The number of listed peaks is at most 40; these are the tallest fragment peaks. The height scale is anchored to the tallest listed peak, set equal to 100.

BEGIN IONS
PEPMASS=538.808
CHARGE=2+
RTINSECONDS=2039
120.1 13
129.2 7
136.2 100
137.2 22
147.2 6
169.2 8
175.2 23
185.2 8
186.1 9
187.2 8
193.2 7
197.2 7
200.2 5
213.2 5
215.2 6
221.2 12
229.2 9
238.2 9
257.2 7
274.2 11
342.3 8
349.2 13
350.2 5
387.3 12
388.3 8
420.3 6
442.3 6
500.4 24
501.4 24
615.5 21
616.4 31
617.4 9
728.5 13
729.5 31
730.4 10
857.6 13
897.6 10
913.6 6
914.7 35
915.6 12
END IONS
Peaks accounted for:
m/z 175.2: y1 +R
m/z 274.2: y2 +V
m/z 387.3: y3 +L
m/z 500.4: y4 +L
m/z 615.5: y5 +D
m/z 728.5: y6 +L
m/z 913.6: y8 +GQ
m/z 221.2: b2 +YG
m/z 349.2: b3 +Q
m/z 257.2: y2-NH3
m/z 193.2: a2
Suggested sequence: YGQLDLLVR [0.99]
PTMs: none
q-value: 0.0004
From protein: Hexamerin 70b (Hex70b, Q6J4Q1)
Location: 377-385
Measured neutral mass: 1075.601 Da
Termini: one end was not made by the enzyme

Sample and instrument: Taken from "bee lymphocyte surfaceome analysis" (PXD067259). Sample from Apis mellifera. Sample details: material: hemocytes; extract: cell-surface tryptic shaving peptides. Digestion protease: trypsin. Mass spectrometer Orbitrap Exploris 240, fragmentation HCD. Fragment masses are of low resolution, good to about 0.5 m/z.